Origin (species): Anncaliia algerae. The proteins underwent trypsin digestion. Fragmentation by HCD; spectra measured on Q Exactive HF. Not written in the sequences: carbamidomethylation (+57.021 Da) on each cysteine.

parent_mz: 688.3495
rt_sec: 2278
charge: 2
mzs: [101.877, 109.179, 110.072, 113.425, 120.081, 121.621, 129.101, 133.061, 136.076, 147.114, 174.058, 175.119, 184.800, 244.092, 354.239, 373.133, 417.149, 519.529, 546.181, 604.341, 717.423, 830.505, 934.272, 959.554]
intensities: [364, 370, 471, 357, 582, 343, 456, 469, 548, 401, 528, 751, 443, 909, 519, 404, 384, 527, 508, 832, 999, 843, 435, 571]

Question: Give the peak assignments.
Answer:
y1	175.119
y5	604.341
y6	717.423
y7	830.505
y8	959.554
b1	174.058
b3	417.149
b4	546.181
int. DQ	244.092
int. DQE	373.133

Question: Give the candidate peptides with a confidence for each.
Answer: (+42.01)-MDQEIISTIQR, firm, 99%

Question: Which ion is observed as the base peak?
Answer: What appears at m/z 717.423 is y6, namely the last 6 residues (ISTIQR), charge 1+.

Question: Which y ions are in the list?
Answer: y1, y5, y6, y7 and y8.

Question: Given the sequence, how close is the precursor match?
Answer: +2.3 ppm, based on a calculated m/z of 688.3479.

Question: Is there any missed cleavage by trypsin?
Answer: No.